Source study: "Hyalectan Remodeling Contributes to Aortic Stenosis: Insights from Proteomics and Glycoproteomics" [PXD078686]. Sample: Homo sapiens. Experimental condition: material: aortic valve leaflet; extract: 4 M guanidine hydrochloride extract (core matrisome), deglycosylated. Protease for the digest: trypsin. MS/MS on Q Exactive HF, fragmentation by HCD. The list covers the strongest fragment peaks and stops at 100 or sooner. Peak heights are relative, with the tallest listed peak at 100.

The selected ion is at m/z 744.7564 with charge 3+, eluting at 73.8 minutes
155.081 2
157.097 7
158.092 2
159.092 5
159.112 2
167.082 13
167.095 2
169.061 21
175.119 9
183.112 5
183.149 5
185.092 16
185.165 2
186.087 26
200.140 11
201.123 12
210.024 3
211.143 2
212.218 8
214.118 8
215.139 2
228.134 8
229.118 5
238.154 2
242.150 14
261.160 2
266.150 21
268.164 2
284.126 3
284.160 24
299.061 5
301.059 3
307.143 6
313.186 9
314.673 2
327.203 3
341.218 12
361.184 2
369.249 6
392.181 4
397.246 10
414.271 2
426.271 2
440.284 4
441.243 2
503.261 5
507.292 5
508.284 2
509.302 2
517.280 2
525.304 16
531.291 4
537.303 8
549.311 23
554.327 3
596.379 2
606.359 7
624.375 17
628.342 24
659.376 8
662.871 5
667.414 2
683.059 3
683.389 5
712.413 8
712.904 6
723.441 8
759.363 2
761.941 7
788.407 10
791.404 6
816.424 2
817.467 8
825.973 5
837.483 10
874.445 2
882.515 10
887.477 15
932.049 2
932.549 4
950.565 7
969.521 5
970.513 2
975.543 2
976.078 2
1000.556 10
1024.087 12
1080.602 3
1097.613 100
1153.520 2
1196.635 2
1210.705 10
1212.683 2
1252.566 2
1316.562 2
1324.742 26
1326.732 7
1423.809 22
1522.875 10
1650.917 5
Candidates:
1. GQPSVLQVVNLPIVERPVC[Carbamidomethyl]K (prob. 99%)
Modifications: carbamidomethylation on C19
Monoisotopic mass: 2231.2460 Da
Error: +0.6 ppm
Backbone bonds with an ion: 14 of 19
Protein match: Prothrombin (F2, P00734)
Taxon: Homo sapiens
Marked peaks: 157.097: int. PS-CO | 158.092: a2 | 167.082: int. PS-H2O | 169.061: b2-NH3 | 183.149: int. LP-CO | 185.092: int. PS | 186.087: b2 | 200.140: int. QV-CO | 201.123: int. VE-CO | 211.143: int. LP | 214.118: int. VN | 228.134: int. QV | 229.118: int. VE | 242.150: int. LQ | 266.150: int. PSV-H2O | 284.160: int. PSV | 307.143: y2 | 313.186: int. VVN | 327.203: int. QVV | 341.218: int. VLQ | 397.246: int. PSVL | 426.271: int. VVNL | 440.284: int. VLQV | 441.243: int. QVVN | 503.261: y4 | 525.304: int. PSVLQ | 549.311: y9(2+) | 624.375: int. PSVLQV | 662.871: y11(2+) | 683.059: y18(3+) | 683.389: y18(3+) isotope | 712.413: y12(2+) | 761.941: y13(2+) | 788.407: y6 | 817.467: y14-NH3(2+) | 825.973: y14(2+) | 882.515: y15(2+) | 887.477: y7 | 932.049: y16(2+) | 932.549: y16(2+) isotope | 1000.556: y8 | 1024.087: y18(2+) | 1080.602: y9-NH3 | 1097.613: y9 | 1210.705: y10 | 1324.742: y11 | 1423.809: y12 | 1522.875: y13 | 1650.917: y14